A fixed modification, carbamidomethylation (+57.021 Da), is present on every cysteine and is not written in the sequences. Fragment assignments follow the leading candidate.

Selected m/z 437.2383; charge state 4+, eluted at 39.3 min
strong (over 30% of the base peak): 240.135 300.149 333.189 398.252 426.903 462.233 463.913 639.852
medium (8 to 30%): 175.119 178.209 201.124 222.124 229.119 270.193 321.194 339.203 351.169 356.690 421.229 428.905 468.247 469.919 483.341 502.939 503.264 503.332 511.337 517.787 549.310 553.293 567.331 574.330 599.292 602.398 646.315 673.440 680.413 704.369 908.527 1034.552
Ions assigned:
175.119  y1 +R
333.189  y3 +GT
462.233  y4 +E
599.292  y5 +H
300.149  y5++
356.690  y6++ +L
639.852  y11++
426.903  y11+++
704.369  y12++ +E
469.919  y12+++
502.939  y13+++ +V
240.135  b2 +[Gln->pyro-Glu]-QK
339.203  b3 +V
468.247  b4 +E
1034.552  b9
517.787  b9++
574.330  b10++ +L
428.905  b11+++ +H
222.124  b2-H2O
321.194  b3-H2O
201.124  int(VE-CO)
229.119  int(VE)
567.331  int(PLRAE)
680.413  int(PLRAEL)
Call: [Gln->pyro-Glu]-QKVEPLRAELHEGTR
Reliability: confident, 99%
Calculated mass: 1744.9220 Da
Matched intensity: 67%
Backbone bonds with an ion: 8 of 14
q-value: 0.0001
Protein's organism: Macaca mulatta
Probably co-isolated: RIQIEDGSGDAVLSRK, 4+, precursor 436.74. Ions: b2 270.193, b3 398.252, y4 503.332, b4 511.337, y5 602.398, y6 673.440

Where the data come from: Species of origin: Macaca mulatta. Experimental condition: material: depleted plasma; health: cortical injury of primary motor cortex; time: 14 days after injury (before second infusion). Protease for the digest: trypsin. Acquired on Orbitrap Fusion Lumos with HCD.